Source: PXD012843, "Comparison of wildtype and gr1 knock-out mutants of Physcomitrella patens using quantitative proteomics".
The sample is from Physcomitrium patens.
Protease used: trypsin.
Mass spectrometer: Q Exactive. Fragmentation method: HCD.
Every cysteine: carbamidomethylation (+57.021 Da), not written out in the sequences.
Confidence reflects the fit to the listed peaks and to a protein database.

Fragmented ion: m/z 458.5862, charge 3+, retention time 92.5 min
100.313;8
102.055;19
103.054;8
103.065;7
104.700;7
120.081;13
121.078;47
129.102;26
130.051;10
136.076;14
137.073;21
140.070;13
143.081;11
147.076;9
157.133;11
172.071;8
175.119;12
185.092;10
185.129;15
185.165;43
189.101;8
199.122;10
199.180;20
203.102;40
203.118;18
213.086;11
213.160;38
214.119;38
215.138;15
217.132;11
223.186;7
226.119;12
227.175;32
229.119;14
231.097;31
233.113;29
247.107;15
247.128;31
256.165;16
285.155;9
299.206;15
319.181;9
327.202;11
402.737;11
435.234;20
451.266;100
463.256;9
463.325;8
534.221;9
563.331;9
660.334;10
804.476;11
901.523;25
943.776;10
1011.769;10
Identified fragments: 102.055 = imm(E); 136.076 = imm(Y); 175.119 = y1; 203.102 = a2; 213.086 = b2-H2O; 226.119 = int(PGA); 231.097 = b2; 402.737 = y7++; 435.234 = y3; 451.266 = y8++; 563.331 = y4; 804.476 = y7; 901.523 = y8
Shortlist:
1. TEEIPGALKPYR, 99%
Mods: none; Calculated monoisotopic mass: 1372.7351 Da; Precursor mass error: +1.2 ppm; Intensity explained: 32%; Cleavages seen: 6 of 11; Cleavage: one end was not made by the enzyme; Stretches of unproven order: T1-E2, E3-I4, G6-L8, P10-Y11